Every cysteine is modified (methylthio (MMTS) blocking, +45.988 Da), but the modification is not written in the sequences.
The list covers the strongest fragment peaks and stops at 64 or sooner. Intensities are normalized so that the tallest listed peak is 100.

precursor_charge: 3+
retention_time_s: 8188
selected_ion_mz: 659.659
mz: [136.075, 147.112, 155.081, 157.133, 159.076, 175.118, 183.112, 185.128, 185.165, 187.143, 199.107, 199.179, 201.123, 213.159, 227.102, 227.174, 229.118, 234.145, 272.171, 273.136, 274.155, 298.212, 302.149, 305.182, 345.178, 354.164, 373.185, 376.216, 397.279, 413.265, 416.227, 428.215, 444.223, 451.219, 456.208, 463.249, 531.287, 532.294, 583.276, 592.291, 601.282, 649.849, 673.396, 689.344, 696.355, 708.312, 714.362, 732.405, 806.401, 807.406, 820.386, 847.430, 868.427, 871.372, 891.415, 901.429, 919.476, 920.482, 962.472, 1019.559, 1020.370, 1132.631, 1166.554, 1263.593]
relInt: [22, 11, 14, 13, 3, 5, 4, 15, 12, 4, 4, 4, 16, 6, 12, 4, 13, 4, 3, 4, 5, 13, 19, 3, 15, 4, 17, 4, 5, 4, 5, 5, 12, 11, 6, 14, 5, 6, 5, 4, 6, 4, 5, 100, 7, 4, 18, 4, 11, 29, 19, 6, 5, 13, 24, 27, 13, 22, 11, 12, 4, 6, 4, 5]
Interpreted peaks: y1 147.112 | y2 234.145 | y3 305.182 | y4 376.216 | y5 463.249 | y6 592.291 | y7 689.344 | y7^2 345.178 | y8 820.386 | y9 891.415 | y10 962.472 | y12 1166.554 | y13 1263.593 | b2 229.118 | b7 714.362 | b9 868.427 | b7-H2O 696.355 | a2 201.123 | PGF internal 302.149 | PGFA internal 373.185 | PGFAA internal 444.223 | PESAA internal 456.208
Top hit: IDLGDTVPGFAAMPESAASK
Confidence in the match: almost certain, 99%
Theoretical neutral mass: 1975.9561 Da
Share of listed intensity explained: 48%
Bond coverage: 14 of 19
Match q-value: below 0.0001
Precursor neutral mass: 1975.955 Da

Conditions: Sample species: Saccharomyces cerevisiae. Recorded for this sample: material: whole cell lysate, affinity pulldown eluate; medium: YPD; time: mid-exponential phase. Protease used: trypsin. Instrument for these spectra: Q Exactive.